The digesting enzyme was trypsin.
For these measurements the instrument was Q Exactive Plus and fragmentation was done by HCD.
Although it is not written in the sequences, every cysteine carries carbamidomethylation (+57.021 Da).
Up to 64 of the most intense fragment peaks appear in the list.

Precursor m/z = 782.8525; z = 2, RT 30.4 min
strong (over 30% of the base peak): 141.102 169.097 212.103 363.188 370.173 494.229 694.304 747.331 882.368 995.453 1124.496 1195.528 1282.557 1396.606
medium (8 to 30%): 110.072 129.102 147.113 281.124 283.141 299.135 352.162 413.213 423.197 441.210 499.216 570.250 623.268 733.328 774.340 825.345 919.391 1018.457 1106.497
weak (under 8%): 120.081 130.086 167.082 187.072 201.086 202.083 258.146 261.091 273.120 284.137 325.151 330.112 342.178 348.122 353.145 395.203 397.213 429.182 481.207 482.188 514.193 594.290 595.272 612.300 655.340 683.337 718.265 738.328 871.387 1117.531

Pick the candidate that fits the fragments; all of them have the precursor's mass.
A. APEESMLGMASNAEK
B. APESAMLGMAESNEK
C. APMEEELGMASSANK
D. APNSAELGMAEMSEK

D, sequence APNSAELGMAEMSEK.

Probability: 99%
Fragment annotation: y1-H2O at 129.102, y1-NH3 at 130.086, a2 at 141.102, y1 at 147.113, b2 at 169.097, int. AE at 201.086, int. NS at 202.083, int. PN at 212.103, y2-H2O at 258.146, int. EM at 261.091, int. NSA at 273.120, int. PNS-H2O at 281.124, b3 at 283.141, int. PNS at 299.135, int. EMS-H2O at 330.112, a4 at 342.178, int. EMS at 348.122, b4-H2O at 352.162, b4-NH3 at 353.145, y3 at 363.188, b4 at 370.173, a5 at 413.213, b5-H2O at 423.197, b5 at 441.210, y4 at 494.229, int. PNSAE at 499.216, b6 at 570.250, int. PNSAEL at 612.300, y5 at 623.268, a7 at 655.340, b7 at 683.337, y6 at 694.304, y14-H2O^2 at 738.328, y14^2 at 747.331, precursor-NH3^2 at 774.340, y7 at 825.345, b9 at 871.387, y8 at 882.368, y9 at 995.453, y10-H2O at 1106.497, y10 at 1124.496, y11 at 1195.528, y12 at 1282.557, y13 at 1396.606